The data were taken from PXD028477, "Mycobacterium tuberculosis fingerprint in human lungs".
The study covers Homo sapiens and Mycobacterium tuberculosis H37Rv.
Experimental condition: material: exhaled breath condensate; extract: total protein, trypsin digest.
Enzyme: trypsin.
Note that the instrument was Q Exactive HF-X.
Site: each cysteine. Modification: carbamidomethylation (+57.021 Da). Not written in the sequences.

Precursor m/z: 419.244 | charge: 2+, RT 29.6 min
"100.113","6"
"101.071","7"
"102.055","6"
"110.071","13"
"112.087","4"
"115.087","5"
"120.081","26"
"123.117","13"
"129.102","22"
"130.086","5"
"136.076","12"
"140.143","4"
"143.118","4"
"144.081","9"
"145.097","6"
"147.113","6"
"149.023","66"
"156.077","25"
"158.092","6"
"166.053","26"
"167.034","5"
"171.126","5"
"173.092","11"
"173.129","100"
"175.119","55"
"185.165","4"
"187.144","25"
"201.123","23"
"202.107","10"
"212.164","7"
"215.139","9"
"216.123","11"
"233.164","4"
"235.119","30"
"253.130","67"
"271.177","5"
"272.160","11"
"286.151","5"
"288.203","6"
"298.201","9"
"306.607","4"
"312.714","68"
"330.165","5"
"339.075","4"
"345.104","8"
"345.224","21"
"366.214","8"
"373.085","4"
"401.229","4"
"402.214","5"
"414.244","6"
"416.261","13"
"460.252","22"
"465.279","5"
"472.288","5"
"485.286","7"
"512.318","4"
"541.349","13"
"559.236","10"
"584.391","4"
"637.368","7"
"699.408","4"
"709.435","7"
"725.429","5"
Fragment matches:
156.077 → y1
253.130 → y2
366.214 → y3
465.279 → y4
637.368 → y6
201.123 → b2
235.119 → y2-18
173.129 → a2
272.160 → int(VTA)
110.071 → Imm-H
Best hit: TVTAVLPH - firm, 99%
Mods: none
Molecular formula: C38H64N10O11
Monoisotopic mass: 836.4756 Da
Bonds covered: 5 of 7
Source protein: Phthiodiolone/phenolphthiodiolone dimycocerosates ketoreductase (Rv2951c, P9WIB7)
Protein's organism: Mycobacterium tuberculosis
Measured neutral mass: 836.473 Da